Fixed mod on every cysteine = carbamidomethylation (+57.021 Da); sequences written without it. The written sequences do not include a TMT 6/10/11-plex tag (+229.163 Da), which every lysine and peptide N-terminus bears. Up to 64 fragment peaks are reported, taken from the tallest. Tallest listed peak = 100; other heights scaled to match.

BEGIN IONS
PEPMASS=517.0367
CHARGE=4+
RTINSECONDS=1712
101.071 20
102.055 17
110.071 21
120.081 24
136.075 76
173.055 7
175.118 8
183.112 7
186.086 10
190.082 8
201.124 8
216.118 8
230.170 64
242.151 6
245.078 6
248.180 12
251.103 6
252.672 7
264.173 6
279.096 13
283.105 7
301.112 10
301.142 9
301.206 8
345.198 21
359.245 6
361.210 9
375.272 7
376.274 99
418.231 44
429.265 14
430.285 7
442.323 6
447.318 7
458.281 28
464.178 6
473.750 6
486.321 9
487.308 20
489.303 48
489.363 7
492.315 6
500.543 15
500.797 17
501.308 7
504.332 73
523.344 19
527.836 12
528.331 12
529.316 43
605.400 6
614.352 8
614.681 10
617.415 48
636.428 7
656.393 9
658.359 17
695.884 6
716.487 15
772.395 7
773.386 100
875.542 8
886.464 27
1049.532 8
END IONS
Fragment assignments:
* 101.071 = immonium Q
* 102.055 = immonium E
* 136.075 = immonium Y
* 173.055 = DG internal
* 186.086 = GQ internal
* 230.170 = intact tag
* 242.151 = LQ internal
* 245.078 = ED internal
* 251.103 = YD-28 internal
* 252.672 = y2^2+
* 279.096 = YD internal
* 301.112 = DGQ internal
* 345.198 = b1
* 359.245 = y1-17
* 376.274 = y1
* 430.285 = a2
* 458.281 = b2
* 464.178 = YDGQ internal
* 486.321 = y2-18
* 487.308 = y2-17
* 504.332 = y2
* 529.316 = b3
* 617.415 = y3
* 658.359 = b4
* 716.487 = y4
* 773.386 = b5
* 886.464 = b6
* 1049.532 = b7
Leading candidate: DLAEDLYDGQVLQK, 0.99
Modifications: only the fixed ones; Chemical formula: C86[13C]8H151N19[15N]2O30; Monoisotopic mass: 2064.1145 Da; Intensity explained: 65%; Bonds covered: 11 of 13; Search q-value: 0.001; Protein's organism: Gallus gallus; Stretches of unproven order: D8-Q10

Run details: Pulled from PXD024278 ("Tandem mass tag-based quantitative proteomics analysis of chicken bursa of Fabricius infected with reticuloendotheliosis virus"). The sample was sourced from Gallus gallus. Experimental condition: strain: specific-pathogen-free chicken; material: bursa of Fabricius; fraction: 5. Enzyme used for proteolysis: trypsin. The peptide ions were fragmented by HCD; the mass spectrometer was Q Exactive Plus.